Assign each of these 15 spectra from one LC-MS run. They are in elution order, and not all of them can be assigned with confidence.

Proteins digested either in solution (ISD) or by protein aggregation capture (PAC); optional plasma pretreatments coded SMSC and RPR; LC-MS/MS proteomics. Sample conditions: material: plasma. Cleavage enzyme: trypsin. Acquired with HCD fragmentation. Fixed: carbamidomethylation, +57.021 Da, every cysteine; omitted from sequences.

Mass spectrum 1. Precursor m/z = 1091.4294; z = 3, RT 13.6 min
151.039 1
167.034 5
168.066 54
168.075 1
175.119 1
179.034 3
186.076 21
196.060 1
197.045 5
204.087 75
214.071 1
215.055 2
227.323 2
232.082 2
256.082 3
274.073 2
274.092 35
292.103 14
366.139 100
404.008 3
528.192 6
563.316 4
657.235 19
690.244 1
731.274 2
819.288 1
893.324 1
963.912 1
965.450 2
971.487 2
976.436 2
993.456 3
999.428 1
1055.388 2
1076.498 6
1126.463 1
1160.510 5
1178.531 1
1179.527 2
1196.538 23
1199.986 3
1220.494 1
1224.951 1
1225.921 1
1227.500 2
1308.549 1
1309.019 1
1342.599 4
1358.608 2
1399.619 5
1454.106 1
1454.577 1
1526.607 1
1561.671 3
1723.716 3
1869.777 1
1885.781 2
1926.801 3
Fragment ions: 175.119 y1+ +R, 563.316 y5+, 168.066 HexNAc-2H2O, 186.076 HexNAc-H2O, 204.087 HexNAc, 274.092 NeuAc-H2O, 292.103 NeuAc, 366.139 HexHexNAc, 528.192 Hex2HexNAc, 657.235 HexHexNAcNeuAc, 993.456 Y0+, 1196.538 Y1+, 1399.619 Y2+, 1561.671 Y3+, 1723.716 Y4+, 1885.781 Y5+
Best hit: NNSDISSTR with an N-glycan of about 2279 Da, composition not settled
Chance of being right: 0.90

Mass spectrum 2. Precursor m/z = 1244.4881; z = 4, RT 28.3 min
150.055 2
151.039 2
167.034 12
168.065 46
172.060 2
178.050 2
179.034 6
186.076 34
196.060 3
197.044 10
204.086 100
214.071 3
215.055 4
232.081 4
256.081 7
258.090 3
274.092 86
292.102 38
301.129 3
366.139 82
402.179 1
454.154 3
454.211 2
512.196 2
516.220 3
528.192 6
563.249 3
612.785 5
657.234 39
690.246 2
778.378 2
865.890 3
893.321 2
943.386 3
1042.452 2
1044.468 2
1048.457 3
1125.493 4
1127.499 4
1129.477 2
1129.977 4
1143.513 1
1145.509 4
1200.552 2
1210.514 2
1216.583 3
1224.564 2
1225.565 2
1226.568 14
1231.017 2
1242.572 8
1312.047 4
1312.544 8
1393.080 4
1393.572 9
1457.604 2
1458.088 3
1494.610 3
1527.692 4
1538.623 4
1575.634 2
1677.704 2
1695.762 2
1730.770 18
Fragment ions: 778.378 y7+, 402.179 b3+ +CIQ, 1210.514 b10+, 168.065 HexNAc-2H2O, 186.076 HexNAc-H2O, 204.086 HexNAc, 274.092 NeuAc-H2O, 292.102 NeuAc, 366.139 HexHexNAc, 512.196 HexHexNAcFuc, 528.192 Hex2HexNAc, 657.234 HexHexNAcNeuAc, 865.890 Y1++, 1048.457 Y3++, 1129.477 Y4++, 1527.692 Y0+, 1730.770 Y1+, 1129.977 Y4++ iso1
Best hit: CIQANYSLMENGK carrying about 3447 Da of N-glycan of unsettled composition
Chance of being right: 0.90

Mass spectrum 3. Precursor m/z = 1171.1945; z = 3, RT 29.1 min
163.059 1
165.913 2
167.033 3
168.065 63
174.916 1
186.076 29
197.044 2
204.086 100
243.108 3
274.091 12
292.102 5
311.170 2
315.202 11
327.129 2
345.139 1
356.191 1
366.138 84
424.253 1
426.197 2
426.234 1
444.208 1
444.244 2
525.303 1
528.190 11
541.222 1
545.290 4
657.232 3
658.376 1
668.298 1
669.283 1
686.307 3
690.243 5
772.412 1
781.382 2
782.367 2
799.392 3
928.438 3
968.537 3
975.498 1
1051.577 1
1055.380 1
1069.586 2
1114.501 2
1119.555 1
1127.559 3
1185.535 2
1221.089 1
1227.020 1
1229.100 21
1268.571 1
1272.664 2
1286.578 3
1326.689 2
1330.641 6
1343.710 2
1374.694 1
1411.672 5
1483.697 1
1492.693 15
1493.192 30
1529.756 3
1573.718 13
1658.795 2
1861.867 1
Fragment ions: 315.202 y3+ +PAK, 444.244 y4+ +E, 545.290 y5+ +T, 658.376 y6+ +L, 772.412 y7+ +N, 968.537 y9+ +PV, 1069.586 y10+ +T, 1326.689 y13+ +GEA, 345.139 b4+, 444.208 b5+ +V, 686.307 b7+ +NQ, 799.392 b8+ +I, 928.438 b9+ +E, 1114.501 b11+ +GE, 1185.535 b12+ +A, 1286.578 b13+ +T, 426.234 y4-H2O+, 1051.577 y10-H2O+, 327.129 b4-H2O+, 426.197 b5-H2O+, 541.222 b6-NH3+, 668.298 b7-H2O+, 669.283 b7-NH3+, 781.382 b8-H2O+, 782.367 b8-NH3+, 1268.571 b13-H2O+, 168.065 HexNAc-2H2O, 186.076 HexNAc-H2O, 204.086 HexNAc, 366.138 HexHexNAc, 528.190 Hex2HexNAc, 1127.559 Y0++, 1229.100 Y1++, 1330.641 Y2++, 1411.672 Y3++, 1492.693 Y4++, 1573.718 Y5++, 243.108 internal NQ, 311.170 internal PVN, 356.191 internal NQI, 424.253 internal PVNL, 525.303 internal PVNLT, 1493.192 Y4++ iso1
Best hit: ADGTVNQIEGEATPVNLTEPAK carrying about 1257 Da of N-glycan of unsettled composition
Chance of being right: 0.90

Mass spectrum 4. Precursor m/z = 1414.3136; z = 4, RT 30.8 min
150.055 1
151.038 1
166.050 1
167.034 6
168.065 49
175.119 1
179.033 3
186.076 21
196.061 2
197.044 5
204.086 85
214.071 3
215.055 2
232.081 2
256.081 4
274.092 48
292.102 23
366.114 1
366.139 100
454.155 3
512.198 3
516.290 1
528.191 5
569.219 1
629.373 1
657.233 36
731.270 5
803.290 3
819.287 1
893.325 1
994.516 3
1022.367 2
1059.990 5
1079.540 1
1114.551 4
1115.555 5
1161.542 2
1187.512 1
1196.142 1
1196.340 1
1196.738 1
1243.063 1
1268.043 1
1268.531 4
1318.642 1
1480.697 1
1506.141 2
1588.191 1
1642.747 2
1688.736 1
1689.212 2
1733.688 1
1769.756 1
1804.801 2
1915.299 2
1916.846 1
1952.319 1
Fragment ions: 175.119 y1+ +R, 516.290 y4+ +NVQ, 629.373 y5+ +L, 994.516 y8+ +TTY, 168.065 HexNAc-2H2O, 186.076 HexNAc-H2O, 204.086 HexNAc, 274.092 NeuAc-H2O, 292.102 NeuAc, 366.139 HexHexNAc, 512.198 HexHexNAcFuc, 528.191 Hex2HexNAc, 657.233 HexHexNAcNeuAc, 1059.990 Y1++, 1161.542 Y2++
Best hit: QDQCIYNTTYLNVQR carrying about 3738 Da of N-glycan of unsettled composition
Chance of being right: 0.90

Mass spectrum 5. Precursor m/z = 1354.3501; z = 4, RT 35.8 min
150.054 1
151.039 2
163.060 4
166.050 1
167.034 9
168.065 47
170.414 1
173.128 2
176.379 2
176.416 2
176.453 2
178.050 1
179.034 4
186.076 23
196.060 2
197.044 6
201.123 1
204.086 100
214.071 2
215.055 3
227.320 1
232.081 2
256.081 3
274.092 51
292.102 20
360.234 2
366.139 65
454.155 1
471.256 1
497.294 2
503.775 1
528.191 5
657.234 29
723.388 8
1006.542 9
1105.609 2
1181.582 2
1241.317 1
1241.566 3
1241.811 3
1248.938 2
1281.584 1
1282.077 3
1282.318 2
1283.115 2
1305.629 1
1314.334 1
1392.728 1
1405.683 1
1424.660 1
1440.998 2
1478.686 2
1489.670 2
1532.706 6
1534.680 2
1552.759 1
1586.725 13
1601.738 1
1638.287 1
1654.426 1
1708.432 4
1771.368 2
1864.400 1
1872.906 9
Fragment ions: 360.234 y3+ +GRK, 497.294 y4+ +H, 723.388 y6+ +PE, 1006.542 y9+ +PSV, 503.775 y9++, 1105.609 y10+ +V, 1392.728 y13+ +GTE, 1552.759 y14+ +C, 1305.629 y24++, 1405.683 y26++ +TV, 201.123 b2+ +SL, 471.256 b5+ +GNV, 173.128 a2+, 168.065 HexNAc-2H2O, 186.076 HexNAc-H2O, 204.086 HexNAc, 274.092 NeuAc-H2O, 292.102 NeuAc, 366.139 HexHexNAc, 528.191 Hex2HexNAc, 657.234 HexHexNAcNeuAc, 1248.938 Y1+++, 1424.660 Y4+++, 1478.686 Y5+++, 1771.368 Y0++, 1872.906 Y1++
Best hit: SLGNVN[+1872.6505]FTVSAEALESQELCGTEVPSVPEHGRK
Chance of being right: 0.90

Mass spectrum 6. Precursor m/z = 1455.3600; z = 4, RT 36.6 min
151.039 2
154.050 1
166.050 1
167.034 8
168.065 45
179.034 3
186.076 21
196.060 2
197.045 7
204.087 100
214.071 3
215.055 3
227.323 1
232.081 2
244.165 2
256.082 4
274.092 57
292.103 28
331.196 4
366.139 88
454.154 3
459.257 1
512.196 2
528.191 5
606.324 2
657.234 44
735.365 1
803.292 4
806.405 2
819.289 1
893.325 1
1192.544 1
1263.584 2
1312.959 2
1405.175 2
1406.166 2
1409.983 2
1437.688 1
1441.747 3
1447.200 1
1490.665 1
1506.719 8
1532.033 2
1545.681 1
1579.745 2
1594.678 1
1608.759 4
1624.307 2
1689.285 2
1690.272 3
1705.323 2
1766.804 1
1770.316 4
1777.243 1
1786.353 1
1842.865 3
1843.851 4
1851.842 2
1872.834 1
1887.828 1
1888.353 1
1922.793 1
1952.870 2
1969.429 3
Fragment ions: 244.165 y2+ +PK, 331.196 y3+ +S, 459.257 y4+ +Q, 606.324 y5+ +F, 735.365 y6+ +E, 806.405 y7+ +A, 1192.544 y10+ +EQE, 1263.584 y11+ +A, 1766.804 y16+, 168.065 HexNAc-2H2O, 186.076 HexNAc-H2O, 204.087 HexNAc, 274.092 NeuAc-H2O, 292.103 NeuAc, 366.139 HexHexNAc, 512.196 HexHexNAcFuc, 528.191 Hex2HexNAc, 657.234 HexHexNAcNeuAc, 1405.175 Y0++, 1506.719 Y1++, 1579.745 Y1+Fuc++, 1689.285 Y3++, 1770.316 Y4++
Best hit: LPTQN[+3007.0580]ITFQTESSVAEQEAEFQSPK selected as M+2
Chance of being right: 0.90

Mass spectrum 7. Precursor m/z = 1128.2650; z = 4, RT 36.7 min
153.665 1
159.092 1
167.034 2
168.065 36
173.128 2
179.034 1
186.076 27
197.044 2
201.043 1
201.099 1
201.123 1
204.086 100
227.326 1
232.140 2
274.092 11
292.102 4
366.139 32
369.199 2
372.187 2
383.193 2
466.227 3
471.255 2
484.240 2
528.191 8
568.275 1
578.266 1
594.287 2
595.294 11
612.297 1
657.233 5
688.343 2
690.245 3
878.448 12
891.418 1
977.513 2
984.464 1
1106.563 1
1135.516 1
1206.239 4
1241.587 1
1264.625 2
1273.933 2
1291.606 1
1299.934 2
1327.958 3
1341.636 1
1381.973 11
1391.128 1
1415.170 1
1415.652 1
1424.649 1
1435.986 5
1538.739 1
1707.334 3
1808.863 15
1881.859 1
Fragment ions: 232.140 y2+ +GR, 369.199 y3+ +H, 595.294 y5+ +PE, 878.448 y8+ +PSV, 977.513 y9+ +V, 1106.563 y10+ +E, 1264.625 y12+ +GT, 1424.649 y13+ +C, 1881.859 y17+, 1241.587 y23++, 1341.636 y25++ +TV, 1415.170 y26++ +F, 201.123 b2+ +SL, 372.187 b4+ +GN, 471.255 b5+ +V, 578.266 y5-NH3+, 568.275 b6-NH3+, 173.128 a2+, 168.065 HexNAc-2H2O, 186.076 HexNAc-H2O, 204.086 HexNAc, 366.139 HexHexNAc, 528.191 Hex2HexNAc, 1206.239 Y1+++, 1273.933 Y2+++, 1327.958 Y3+++, 1381.973 Y4+++, 1435.986 Y5+++, 1808.863 Y1++
Best hit: SLGNVNFTVSAEALESQELCGTEVPSVPEHGR plus an N-glycan near 1095 Da; its composition is open, taking the precursor as the M+1 isotope peak
Chance of being right: 0.90

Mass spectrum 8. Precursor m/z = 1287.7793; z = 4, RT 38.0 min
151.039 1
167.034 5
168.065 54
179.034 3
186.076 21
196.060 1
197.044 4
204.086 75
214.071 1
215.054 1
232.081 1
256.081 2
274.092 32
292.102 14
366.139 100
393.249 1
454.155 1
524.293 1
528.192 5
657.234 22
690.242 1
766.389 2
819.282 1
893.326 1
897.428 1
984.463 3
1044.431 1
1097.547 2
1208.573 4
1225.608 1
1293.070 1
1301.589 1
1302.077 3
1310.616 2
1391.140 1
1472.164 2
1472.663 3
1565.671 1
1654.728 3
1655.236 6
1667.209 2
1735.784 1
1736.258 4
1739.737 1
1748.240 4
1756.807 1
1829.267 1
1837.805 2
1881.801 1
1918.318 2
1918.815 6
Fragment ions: 393.249 y3+ +FVK, 524.293 y4+ +M, 766.389 y7+ +GNA, 897.428 y8+ +M, 984.463 y9+ +S, 1097.547 y10+ +L, 1225.608 y11+ +Q, 1756.807 y16+, 1208.573 y11-NH3+, 168.065 HexNAc-2H2O, 186.076 HexNAc-H2O, 204.086 HexNAc, 274.092 NeuAc-H2O, 292.102 NeuAc, 366.139 HexHexNAc, 528.192 Hex2HexNAc, 657.234 HexHexNAcNeuAc, 1391.140 Y3++, 1472.164 Y4++, 1472.663 Y4++ iso1
Best hit: TLN[+2935.0368]QSSDELQLSMGNAMFVK
Chance of being right: 0.90

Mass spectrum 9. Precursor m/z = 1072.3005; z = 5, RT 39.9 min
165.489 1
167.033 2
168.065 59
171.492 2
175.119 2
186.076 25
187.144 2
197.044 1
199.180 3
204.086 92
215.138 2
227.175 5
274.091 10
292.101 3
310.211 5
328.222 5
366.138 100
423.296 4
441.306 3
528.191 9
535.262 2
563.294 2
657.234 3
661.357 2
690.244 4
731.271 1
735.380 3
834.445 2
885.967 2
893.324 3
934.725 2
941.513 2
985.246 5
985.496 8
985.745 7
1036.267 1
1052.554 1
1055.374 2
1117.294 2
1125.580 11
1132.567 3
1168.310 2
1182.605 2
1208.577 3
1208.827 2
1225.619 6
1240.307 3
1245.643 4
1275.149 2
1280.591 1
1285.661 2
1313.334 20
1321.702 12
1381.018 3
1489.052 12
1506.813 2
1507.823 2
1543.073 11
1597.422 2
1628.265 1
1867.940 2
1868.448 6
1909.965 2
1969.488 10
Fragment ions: 175.119 y1+ +R, 535.262 y4+ +SIC, 735.380 y6+ +TV, 834.445 y7+ +V, 1125.580 y10+ +PGH, 563.294 y10++, 1321.702 y12+ +PV, 661.357 y12++, 1506.813 y14+ +GK, 885.967 y16++ +TY, 1052.554 y19++ +GLY, 1132.567 y20++ +C, 1225.619 y22++ +SV, 1275.149 y23++ +V, 227.175 b2+ +II, 328.222 b3+ +T, 441.306 b4+ +I, 941.513 b8+, 1285.661 b11+ +MNV, 310.211 b3-H2O+, 423.296 b4-H2O+, 199.180 a2+, 168.065 HexNAc-2H2O, 186.076 HexNAc-H2O, 204.086 HexNAc, 366.138 HexHexNAc, 528.191 Hex2HexNAc, 985.246 Y1++++, 1245.643 Y0+++, 1313.334 Y1+++, 1381.018 Y2+++, 1489.052 Y4+++, 1543.073 Y5+++, 1867.940 Y0++, 1969.488 Y1++, 187.144 internal IT-CO, 215.138 internal IT, 985.496 Y1++++ iso1, 985.745 Y1++++ iso2, 1507.823 y14+ iso1, 1868.448 Y0++ iso1
Best hit: IITILEEEMNVSVCGLYTYGKPVPGHVTVSICR with an N-glycan of about 1623 Da, composition not settled
Chance of being right: 0.90

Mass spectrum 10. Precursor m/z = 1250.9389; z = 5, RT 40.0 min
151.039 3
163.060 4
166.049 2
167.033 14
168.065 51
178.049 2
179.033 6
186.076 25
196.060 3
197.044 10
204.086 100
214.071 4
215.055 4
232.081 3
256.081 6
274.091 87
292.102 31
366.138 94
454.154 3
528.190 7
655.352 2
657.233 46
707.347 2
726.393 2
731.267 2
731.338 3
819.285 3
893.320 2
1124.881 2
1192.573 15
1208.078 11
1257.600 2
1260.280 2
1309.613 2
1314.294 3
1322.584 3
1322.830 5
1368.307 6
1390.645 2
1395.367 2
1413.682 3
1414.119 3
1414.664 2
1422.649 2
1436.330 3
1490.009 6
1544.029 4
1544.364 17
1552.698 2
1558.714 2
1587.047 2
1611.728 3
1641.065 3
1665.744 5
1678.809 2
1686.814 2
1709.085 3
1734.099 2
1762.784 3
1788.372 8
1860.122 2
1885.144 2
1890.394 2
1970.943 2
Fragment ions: none
Best hit: none found

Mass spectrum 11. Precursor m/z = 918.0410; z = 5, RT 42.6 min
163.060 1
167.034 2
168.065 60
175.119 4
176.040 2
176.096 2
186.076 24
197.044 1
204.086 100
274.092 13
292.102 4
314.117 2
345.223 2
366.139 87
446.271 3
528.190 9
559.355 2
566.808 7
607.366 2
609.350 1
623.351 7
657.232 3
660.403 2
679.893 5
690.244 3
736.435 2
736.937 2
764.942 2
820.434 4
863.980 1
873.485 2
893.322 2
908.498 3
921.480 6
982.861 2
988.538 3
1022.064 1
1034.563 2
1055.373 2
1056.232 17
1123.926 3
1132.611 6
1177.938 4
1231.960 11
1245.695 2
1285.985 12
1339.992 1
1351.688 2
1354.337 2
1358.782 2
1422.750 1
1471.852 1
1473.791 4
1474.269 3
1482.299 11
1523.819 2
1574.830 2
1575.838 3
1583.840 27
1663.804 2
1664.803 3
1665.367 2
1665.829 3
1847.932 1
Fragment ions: 175.119 y1+ +R, 345.223 y3+ +GL, 446.271 y4+ +T, 559.355 y5+ +L, 660.403 y6+ +T, 820.434 y7+ +C, 921.480 y8+ +T, 1034.563 y9+ +L, 607.366 b5+, 1132.611 b10+, 566.808 b10++, 1245.695 b11+ +L, 623.351 b11++, 1358.782 b12+ +L, 679.893 b12++, 1471.852 b13+ +L, 736.435 b13++, 764.942 b14++ +G, 908.498 b17++ +SEA, 1022.064 b19++ +NL, 863.980 b16-H2O++, 168.065 HexNAc-2H2O, 186.076 HexNAc-H2O, 204.086 HexNAc, 366.139 HexHexNAc, 528.190 Hex2HexNAc, 988.538 Y0+++, 1056.232 Y1+++, 1123.926 Y2+++, 1177.938 Y3+++, 1231.960 Y4+++, 1285.985 Y5+++, 1482.299 Y0++, 1583.840 Y1++, 736.937 b13++ iso1
Best hit: LSLHRPALEDLLLGSEANLTCTLTGLR carrying about 1623 Da of N-glycan of unsettled composition
Chance of being right: 0.90

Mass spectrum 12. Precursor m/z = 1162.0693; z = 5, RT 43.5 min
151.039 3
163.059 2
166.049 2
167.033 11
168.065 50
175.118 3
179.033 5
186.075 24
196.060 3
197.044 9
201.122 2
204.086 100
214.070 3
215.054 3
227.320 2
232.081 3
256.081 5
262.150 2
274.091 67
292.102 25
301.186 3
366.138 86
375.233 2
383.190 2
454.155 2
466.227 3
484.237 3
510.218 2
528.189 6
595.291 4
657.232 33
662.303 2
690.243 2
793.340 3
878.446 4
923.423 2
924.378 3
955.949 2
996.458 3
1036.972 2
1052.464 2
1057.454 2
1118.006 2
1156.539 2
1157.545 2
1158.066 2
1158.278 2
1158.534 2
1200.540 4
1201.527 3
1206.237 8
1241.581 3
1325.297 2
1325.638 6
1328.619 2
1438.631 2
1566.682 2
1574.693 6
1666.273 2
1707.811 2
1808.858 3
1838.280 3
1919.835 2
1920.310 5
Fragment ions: 175.118 y1+ +R, 662.303 y5+, 793.340 y6+ +M, 924.378 y7+ +M, 1200.540 y9+ +YL, 1118.006 y19++, 168.065 HexNAc-2H2O, 186.075 HexNAc-H2O, 204.086 HexNAc, 274.091 NeuAc-H2O, 292.102 NeuAc, 366.138 HexHexNAc, 528.189 Hex2HexNAc, 657.232 HexHexNAcNeuAc, 1574.693 Y1++, 1838.280 Y4++
Best hit: DHEN[+2861.0001]GTGTNTYAALNSVYLMMNNQMR
Chance of being right: 0.90

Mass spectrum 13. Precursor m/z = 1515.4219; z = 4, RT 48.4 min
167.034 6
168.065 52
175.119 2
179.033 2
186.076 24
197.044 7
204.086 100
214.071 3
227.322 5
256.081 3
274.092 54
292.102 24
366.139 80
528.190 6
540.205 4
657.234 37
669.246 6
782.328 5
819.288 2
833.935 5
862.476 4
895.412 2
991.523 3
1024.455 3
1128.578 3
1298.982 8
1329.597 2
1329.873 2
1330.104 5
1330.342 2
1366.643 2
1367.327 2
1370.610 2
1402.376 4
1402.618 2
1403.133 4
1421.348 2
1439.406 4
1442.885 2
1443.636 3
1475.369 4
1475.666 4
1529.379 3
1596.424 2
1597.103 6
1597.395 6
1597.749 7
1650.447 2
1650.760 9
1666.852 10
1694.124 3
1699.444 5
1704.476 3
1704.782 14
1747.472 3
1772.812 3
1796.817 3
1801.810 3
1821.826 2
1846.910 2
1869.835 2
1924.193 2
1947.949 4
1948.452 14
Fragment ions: none
Best hit: unknown

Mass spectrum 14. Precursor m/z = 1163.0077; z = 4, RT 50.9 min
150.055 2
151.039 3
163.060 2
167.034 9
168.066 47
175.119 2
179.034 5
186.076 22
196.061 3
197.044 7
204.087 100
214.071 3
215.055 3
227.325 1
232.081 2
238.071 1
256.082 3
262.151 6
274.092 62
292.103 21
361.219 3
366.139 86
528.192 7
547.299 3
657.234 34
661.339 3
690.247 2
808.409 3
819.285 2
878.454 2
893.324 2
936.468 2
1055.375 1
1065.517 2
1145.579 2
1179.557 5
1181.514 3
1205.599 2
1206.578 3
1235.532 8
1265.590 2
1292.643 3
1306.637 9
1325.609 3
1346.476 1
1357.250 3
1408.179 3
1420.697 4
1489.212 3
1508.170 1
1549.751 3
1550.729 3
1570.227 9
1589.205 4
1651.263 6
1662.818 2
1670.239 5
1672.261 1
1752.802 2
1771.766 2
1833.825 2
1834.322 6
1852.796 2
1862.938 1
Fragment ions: 175.119 y1+ +R, 262.151 y2+ +S, 361.219 y3+ +V, 547.299 y4+ +W, 661.339 y5+ +N, 808.409 y6+ +F, 936.468 y7+ +Q, 1065.517 y8+ +E, 1179.557 y9+ +N, 1292.643 y10+ +L, 1420.697 y11+ +Q, 1549.751 y12+ +E, 1662.818 y13+ +L, 1862.938 y15+ +SL, 168.066 HexNAc-2H2O, 186.076 HexNAc-H2O, 204.087 HexNAc, 366.139 HexHexNAc, 528.192 Hex2HexNAc, 1306.637 Y1++, 1408.179 Y2++, 1489.212 Y3++, 1570.227 Y4++, 1651.263 Y5++
Best hit: MLNTSSLLEQLNEQFNWVSR plus an N-glycan near 2239 Da; its composition is open, taking the precursor as the M+1 isotope peak
Chance of being right: 0.90

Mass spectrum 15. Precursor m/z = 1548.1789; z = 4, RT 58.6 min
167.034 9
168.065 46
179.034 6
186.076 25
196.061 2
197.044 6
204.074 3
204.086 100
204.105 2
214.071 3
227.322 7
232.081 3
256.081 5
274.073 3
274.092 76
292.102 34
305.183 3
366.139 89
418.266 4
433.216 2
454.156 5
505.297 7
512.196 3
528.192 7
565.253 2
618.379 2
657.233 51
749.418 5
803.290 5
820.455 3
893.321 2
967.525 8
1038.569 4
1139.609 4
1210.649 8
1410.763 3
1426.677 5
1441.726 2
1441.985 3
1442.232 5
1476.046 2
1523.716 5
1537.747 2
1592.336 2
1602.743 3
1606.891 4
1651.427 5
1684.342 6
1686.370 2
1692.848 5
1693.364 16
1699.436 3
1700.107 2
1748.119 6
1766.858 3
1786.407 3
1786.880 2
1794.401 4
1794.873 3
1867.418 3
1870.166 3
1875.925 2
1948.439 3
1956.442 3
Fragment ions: 305.183 y3+ +GTK, 418.266 y4+ +L, 505.297 y5+ +S, 618.379 y6+ +L, 749.418 y7+ +M, 820.455 y8+ +A, 967.525 y9+ +F, 1038.569 y10+ +A, 1139.609 y11+ +T, 1210.649 y12+ +A, 1410.763 y14+ +SI, 1606.891 y16+ +PV, 433.216 b4-NH3+, 168.065 HexNAc-2H2O, 186.076 HexNAc-H2O, 204.086 HexNAc, 274.092 NeuAc-H2O, 292.102 NeuAc, 366.139 HexHexNAc, 512.196 HexHexNAcFuc, 528.192 Hex2HexNAc, 657.233 HexHexNAcNeuAc, 1692.848 Y1++, 1794.401 Y2++, 1867.418 Y2+Fuc++, 1956.442 Y4++
Best hit: QLAHQSN[+3007.0580]STNIFFSPVSIATAFAMLSLGTK selected as M+1
Chance of being right: 0.90